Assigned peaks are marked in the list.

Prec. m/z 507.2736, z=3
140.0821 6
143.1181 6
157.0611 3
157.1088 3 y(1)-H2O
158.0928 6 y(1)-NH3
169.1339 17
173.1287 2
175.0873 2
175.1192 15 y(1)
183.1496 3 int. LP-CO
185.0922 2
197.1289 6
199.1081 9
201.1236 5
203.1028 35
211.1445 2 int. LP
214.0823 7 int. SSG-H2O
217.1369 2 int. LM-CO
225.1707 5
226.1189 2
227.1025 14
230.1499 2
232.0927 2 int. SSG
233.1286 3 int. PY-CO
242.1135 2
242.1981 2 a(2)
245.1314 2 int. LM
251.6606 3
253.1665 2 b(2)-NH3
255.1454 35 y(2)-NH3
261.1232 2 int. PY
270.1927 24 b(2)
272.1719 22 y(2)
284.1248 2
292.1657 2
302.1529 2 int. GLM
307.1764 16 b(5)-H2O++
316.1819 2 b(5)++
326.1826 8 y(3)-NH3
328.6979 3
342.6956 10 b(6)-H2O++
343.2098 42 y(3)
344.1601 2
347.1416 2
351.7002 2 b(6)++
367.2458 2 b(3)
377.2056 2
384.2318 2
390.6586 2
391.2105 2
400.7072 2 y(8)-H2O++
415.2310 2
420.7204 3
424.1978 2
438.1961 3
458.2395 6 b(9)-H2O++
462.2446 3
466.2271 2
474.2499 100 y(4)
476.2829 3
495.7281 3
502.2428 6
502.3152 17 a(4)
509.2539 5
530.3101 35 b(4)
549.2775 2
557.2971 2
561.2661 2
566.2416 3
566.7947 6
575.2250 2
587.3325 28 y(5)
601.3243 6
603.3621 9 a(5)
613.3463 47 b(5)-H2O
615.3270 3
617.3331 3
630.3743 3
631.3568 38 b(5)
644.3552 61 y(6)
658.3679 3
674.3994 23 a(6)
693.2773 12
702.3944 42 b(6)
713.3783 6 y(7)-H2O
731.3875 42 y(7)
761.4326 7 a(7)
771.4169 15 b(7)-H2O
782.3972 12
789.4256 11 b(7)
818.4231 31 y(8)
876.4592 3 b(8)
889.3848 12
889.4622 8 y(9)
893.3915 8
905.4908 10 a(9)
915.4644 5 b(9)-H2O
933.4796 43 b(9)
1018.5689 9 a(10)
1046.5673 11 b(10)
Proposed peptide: RLPYTASSGLMAPR (confidence 99%)
PTMs: none
Monoisotopic mass: 1518.7977 Da
Mass error: +0.8 ppm
Intensity explained: 77%
Bond coverage: 12 of 13
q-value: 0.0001
From protein: V-type proton ATPase subunit S1 (Atp6ap1, Q9R1Q9)
Organism: Mus musculus
Precursor neutral mass: 1518.799 Da

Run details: Keep in mind that nobody digested this sample with a protease before measuring it. Analysis was carried out on Q Exactive.